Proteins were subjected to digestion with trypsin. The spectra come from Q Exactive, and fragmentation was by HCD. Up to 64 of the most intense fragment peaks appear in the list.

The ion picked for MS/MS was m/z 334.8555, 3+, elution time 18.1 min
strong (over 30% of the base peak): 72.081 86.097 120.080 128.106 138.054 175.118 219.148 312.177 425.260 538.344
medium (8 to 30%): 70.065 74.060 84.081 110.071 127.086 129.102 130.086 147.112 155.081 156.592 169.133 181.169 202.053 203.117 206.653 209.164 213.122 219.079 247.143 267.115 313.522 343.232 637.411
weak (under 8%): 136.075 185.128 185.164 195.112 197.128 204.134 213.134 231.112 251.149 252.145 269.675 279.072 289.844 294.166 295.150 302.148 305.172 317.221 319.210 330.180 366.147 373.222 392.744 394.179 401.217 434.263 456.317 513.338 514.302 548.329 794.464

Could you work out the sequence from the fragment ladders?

The 3+ precursor ion, m/z 334.8555, has neutral mass 1001.545 Da.

For the y series, read from the C-terminus and start from water plus a proton (19.018):
y1 175.118: +156.100 = R
y2 312.177: +137.059 = H
y3 425.260: +113.083 = L/I
y4 538.344: +113.084 = L/I
y5 637.411: +99.067 = V
Taking the last y ion from MH+ leaves 365.14 = a stretch of undetermined residues

For the b series, read from the N-terminus and start from a proton (1.007):
b2 219.079: +218.072 = maybe A + M(+15.99), or M + S; order not shown
b3 366.147: +147.068 = F

Putting the steps together: <gap 218.072>FVLLHR. This is not a full sequence. Each L may be isoleucine.

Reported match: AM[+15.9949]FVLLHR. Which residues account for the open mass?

Gap 218.072 -> AM[+15.9949] (218.073)
Calculated mass 1001.548 Da; observed 1001.545 Da.

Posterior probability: 99%
Fragment assignments:
* 86.097 = imm. L/I
* 120.080 = imm. F
* 538.344 = y4
* 312.177 = y2
* 175.118 = y1
* 425.260 = y3
* 219.148 = int FV-CO
* 72.081 = imm. V
* 155.081 = b2-CH4SO
* 110.071 = imm. H
* 637.411 = y5
* 247.143 = int FV
* 156.592 = y2++
* 313.522 = parent-CH4SO+++
* 219.079 = b2
* 295.150 = y2-NH3
* 401.217 = b4-CH4SO
* 269.675 = y4++
* 514.302 = b5-CH4SO
* 366.147 = b3
* 302.148 = b3-CH4SO
* 319.210 = y5++
* 394.179 = int M[+15.9949]FV
* 294.166 = y2-H2O
* 251.149 = int LH
* 392.744 = y6++
* 213.134 = y3++